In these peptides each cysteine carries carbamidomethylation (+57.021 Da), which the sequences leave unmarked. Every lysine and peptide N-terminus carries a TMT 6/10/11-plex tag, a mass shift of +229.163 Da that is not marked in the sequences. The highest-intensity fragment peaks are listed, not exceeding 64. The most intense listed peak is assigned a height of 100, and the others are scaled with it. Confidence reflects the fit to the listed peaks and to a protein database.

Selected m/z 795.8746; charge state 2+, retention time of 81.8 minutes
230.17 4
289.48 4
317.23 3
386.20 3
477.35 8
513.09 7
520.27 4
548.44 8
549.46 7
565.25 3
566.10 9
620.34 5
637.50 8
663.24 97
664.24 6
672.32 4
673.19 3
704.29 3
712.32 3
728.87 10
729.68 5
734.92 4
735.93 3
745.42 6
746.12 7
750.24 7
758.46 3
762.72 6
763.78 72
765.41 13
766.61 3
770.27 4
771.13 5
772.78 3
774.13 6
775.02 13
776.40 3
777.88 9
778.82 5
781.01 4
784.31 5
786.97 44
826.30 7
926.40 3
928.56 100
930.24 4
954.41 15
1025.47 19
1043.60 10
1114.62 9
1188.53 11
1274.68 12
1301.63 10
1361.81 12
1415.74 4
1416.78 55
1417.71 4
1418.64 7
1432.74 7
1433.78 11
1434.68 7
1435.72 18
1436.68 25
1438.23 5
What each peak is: 317.23 (b(1)); 386.20 (y(3)-NH3); 477.35 (b(2)); 520.27 (a(3)); 566.10 (y(4)); 620.34 (y(5)-NH3); 637.50 (y(5)); 663.24 (b(4)); 664.24 (b(4) isotope); 765.41 (y(6)); 786.97 (prec-H2O++); 826.30 (b(5)); 926.40 (a(6)); 928.56 (y(7)); 954.41 (b(6)); 1025.47 (b(7)); 1043.60 (y(8)); 1114.62 (y(9)); 1188.53 (b(8)); 1274.68 (y(10)); 1301.63 (b(9)); 1416.78 (b(10)); 1417.71 (b(10) isotope)
Best hit: SCADYQAYLDR
Confidence in the match: 99%
Molecular formula: C65[13C]4H104N17[15N]O23S
Error: -0.0 ppm
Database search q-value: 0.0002
From protein: RING-type domain-containing protein (PAPYR_2627, A0ABQ8UUW8)
Location: 1548-1558
Neutral mass: 1589.735 Da
Order not fixed by the main ion series: none

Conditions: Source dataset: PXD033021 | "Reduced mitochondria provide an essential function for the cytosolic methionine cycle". Derived from Paratrimastix pyriformis. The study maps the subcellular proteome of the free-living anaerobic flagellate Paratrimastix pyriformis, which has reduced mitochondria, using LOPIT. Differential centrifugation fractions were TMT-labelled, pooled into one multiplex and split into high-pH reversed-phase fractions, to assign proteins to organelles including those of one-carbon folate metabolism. Recorded for this sample: material: cells; tmt channels: differential centrifugation subcellular fractions (LOPIT). enzyme=trypsin. Acquisition details: instrument Orbitrap Fusion, fragmentation CID. MS2 resolution: low (0.5 m/z tolerance).